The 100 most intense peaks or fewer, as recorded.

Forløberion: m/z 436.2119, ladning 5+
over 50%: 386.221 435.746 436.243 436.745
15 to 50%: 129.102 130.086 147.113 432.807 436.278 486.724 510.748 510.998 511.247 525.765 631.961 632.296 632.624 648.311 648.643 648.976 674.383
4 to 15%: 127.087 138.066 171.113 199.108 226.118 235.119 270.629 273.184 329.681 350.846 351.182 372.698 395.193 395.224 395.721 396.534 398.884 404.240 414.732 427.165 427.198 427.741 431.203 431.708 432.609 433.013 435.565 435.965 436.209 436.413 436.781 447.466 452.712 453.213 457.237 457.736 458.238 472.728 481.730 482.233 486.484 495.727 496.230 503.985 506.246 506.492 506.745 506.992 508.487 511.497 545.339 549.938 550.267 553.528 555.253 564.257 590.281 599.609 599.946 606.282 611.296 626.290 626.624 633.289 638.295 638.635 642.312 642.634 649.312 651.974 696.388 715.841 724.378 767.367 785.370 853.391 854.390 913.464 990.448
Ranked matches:
  HPGGRGNAGGEHHHRINMDK 0.90
Modifications: none
Molecular formula: C88H137N37O27S
Calculated mass: 2176.0205 Da
Explained intensity: 30%
Bonds covered: 7 of 19
Organism: Trichoplusia ni
Order not shown by the fragments: H1-P2, G3-A8, H14-D19
Assignments:
y(1)-H2O+ 129.10
y(1)-NH3+ 130.09
y(1)+ 147.11
b(2)+ 235.12
y(8)+++ 350.85
y(8)+++ iso1 351.18
y(9)+++ 396.53
b(10)++ 431.20
parent-H2O^5 432.61
parent-NH3^5 432.81
parent^5 436.21
parent^5 iso1 436.41
y(7)++ 457.24
y(7)++ iso1 457.74
b(11)-H2O++ 486.72
b(11)++ 495.73
b(11)++ iso1 496.23
y(8)++ 525.77
b(12)-H2O++ 555.25
b(12)++ 564.26
y(18)+++ 648.31
y(18)+++ iso1 648.64
y(18)+++ iso2 648.98
y(18)+++ iso3 649.31
y(12)++ 715.84
y(7)+ 913.46
b(11)+ 990.45

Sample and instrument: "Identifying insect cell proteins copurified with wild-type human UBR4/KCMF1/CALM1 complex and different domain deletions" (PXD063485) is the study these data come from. In terms of species, the sample is from Trichoplusia ni. The sample: strain: High Five cells; material: purified recombinant human UBR4/KCMF1/CALM1 complex with copurified insect proteins; extract: HisTrap affinity and size-exclusion purification. Enzyme used for proteolysis: trypsin. These are HCD spectra acquired on Orbitrap Exploris 480.